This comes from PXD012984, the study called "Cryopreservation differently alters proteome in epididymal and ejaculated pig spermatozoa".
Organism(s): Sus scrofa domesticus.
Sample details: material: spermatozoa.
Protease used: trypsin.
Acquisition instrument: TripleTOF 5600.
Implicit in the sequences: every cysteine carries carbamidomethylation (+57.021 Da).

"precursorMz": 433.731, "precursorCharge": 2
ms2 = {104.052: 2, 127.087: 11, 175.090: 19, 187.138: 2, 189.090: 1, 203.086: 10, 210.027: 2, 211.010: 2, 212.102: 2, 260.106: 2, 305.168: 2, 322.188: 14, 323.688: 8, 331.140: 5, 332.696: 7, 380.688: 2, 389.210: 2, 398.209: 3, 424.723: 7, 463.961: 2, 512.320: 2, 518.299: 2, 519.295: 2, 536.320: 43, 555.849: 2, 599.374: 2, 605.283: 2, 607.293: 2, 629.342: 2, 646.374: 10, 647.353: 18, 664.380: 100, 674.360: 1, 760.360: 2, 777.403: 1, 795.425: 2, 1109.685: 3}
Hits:
1. AMQTLFR (confident, 99%)
Elemental formula: C38H63N11O10S
Calculated monoisotopic mass: 865.4480 Da
Intensity explained: 86%
Backbone bonds with an ion: 4 of 6
Measured neutral mass: 865.447 Da
Residues the ladder does not order: T4-L5, F6-R7
Marked peaks: 322.188 [y2]; 536.320 [y4]; 664.380 [y5]; 332.696 [y5^2+]; 795.425 [y6]; 398.209 [y6^2+]; 203.086 [b2]; 331.140 [b3]; 518.299 [y4-H2O]; 519.295 [y4-NH3]; 646.374 [y5-H2O]; 647.353 [y5-NH3]; 323.688 [y5-H2O^2+]; 777.403 [y6-H2O]; 389.210 [y6-H2O^2+]; 175.090 [a2]; 424.723 [precursor-H2O^2+]; 260.106 [int MQ]; 104.052 [M immonium]